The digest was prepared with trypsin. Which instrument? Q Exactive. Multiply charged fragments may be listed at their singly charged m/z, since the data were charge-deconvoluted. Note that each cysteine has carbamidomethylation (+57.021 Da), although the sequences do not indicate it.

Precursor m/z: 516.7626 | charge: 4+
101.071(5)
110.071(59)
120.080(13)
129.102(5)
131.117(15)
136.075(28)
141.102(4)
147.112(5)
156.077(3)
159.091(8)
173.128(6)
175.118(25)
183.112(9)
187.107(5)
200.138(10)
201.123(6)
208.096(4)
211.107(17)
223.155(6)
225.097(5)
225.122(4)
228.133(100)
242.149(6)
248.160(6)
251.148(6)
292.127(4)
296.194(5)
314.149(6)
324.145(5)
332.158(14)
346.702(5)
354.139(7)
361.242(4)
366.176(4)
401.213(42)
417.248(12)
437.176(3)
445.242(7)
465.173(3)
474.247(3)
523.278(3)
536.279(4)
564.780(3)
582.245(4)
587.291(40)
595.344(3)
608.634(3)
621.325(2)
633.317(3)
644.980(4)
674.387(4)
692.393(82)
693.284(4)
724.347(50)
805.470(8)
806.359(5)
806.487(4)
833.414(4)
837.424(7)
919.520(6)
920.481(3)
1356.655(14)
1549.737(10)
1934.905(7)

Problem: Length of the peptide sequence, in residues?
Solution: 16 residues.

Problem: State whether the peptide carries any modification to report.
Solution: The answer is no.

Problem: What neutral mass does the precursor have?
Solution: A neutral mass of 2063.021 Da follows from (m/z − 1.00728) × 4.

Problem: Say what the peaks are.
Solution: 175.12 y1+ +R, 401.21 y3+ +PE, 587.29 y4+ +W, 724.35 y5+ +H, 837.42 y6+ +L, 564.78 y8++ +YQ, 621.33 y9++ +I, 1356.66 y10+ +D, 536.28 y12+++ +HI, 242.15 b2+ +LQ, 474.25 y7-H2O++, 225.12 b2-NH3+, 806.36 b7-NH3+, 354.14 int(TDH), 366.18 int(DHI), 101.07 imm(Q), 110.07 imm(H), 136.08 imm(Y), 159.09 imm(W)

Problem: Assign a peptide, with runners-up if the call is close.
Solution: LQTDHIDIYQLHWPER - high

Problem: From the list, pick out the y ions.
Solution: y1, y3, y4, y5, y6, y8, y9, y10 and y12.

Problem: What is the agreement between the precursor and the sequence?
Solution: Computed m/z 516.7629, giving -0.6 ppm error.

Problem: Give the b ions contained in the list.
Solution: b2.